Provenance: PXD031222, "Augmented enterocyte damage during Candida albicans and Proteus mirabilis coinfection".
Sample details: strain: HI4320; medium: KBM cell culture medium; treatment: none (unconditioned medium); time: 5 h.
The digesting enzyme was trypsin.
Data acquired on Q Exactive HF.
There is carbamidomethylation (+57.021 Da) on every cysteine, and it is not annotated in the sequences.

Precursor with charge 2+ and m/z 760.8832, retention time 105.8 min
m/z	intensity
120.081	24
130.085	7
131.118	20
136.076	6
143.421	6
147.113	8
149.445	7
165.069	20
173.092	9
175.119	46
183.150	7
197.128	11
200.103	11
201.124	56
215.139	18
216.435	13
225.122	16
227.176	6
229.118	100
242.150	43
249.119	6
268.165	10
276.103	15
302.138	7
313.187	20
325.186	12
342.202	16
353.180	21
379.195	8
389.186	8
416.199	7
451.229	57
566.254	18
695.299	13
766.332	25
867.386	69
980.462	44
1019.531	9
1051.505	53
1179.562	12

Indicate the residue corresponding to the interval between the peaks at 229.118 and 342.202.
Taking the difference yields 113.084, in agreement with leucine or isoleucine (L/I), residue mass 113.084.

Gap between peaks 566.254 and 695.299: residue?
The two peaks differ by 129.045; this matches glutamate (E), residue mass 129.043.

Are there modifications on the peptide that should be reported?
No.

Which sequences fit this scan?
VELQALTAEDFER
Estimated confidence: 99%

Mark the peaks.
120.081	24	Imm-F
130.085	7	none
131.118	20	none
136.076	6	none
143.421	6	none
147.113	8	none
149.445	7	none
165.069	20	none
173.092	9	int. TA
175.119	46	y1+
183.150	7	none
197.128	11	int. LT-H2O
200.103	11	int. QA
201.124	56	a2+
215.139	18	int. LT
216.435	13	none
225.122	16	none
227.176	6	none
229.118	100	b2+
242.150	43	int. LQ
249.119	6	none
268.165	10	none
276.103	15	none
302.138	7	none
313.187	20	int. LQA
325.186	12	none
342.202	16	b3+
353.180	21	none
379.195	8	none
389.186	8	none
416.199	7	none
451.229	57	y3+
566.254	18	y4+
695.299	13	y5+
766.332	25	y6+
867.386	69	y7+
980.462	44	y8+
1019.531	9	none
1051.505	53	y9+
1179.562	12	y10+

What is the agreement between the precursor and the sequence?
From the calculated m/z, 760.8832, an error of 0.0 ppm follows.

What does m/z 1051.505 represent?
It is y9+ at m/z 1051.505: the last 9 residues (ALTAEDFER), charge 1+.